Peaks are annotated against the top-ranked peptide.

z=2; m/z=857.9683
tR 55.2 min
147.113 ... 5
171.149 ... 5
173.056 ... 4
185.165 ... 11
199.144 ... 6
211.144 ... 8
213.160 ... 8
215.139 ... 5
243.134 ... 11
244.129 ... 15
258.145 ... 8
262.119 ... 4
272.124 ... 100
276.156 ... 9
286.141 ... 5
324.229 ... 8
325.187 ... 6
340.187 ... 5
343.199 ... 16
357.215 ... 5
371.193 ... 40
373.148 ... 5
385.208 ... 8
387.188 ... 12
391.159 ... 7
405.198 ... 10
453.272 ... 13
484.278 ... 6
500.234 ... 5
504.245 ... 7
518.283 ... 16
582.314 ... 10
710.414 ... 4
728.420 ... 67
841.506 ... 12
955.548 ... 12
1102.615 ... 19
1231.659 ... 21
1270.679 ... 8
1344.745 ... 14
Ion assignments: 147.113 y1 | 276.156 y2 | 405.198 y3 | 518.283 y4 | 728.420 y6 | 841.506 y7 | 955.548 y8 | 1102.615 y9 | 1231.659 y10 | 1344.745 y11 | 173.056 b2 | 272.124 b3 | 371.193 b4 | 484.278 b5 | 258.145 y2-H2O | 387.188 y3-H2O | 710.414 y6-H2O | 244.129 a3 | 343.199 a4 | 171.149 int(VV-CO) | 185.165 int(VI-CO) | 199.144 int(VV) | 211.144 int(LP) | 213.160 int(VI) | 215.139 int(IE-CO) | 243.134 int(IE) | 262.119 int(FN) | 324.229 int(LPL) | 325.187 int(NLP) | 391.159 int(EFN) | 453.272 int(PLLE) | 504.245 int(IEFN) | 582.314 int(PLLEE)
Plausible peptides: {"GDVVIEFNLPLLEEK": "high, 99%"}
PTMs: none; Elemental formula: C79H127N17O25; Theoretical neutral mass: 1713.9189 Da; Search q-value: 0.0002

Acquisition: Digestion: trypsin. What were the spectra measured on? Q Exactive.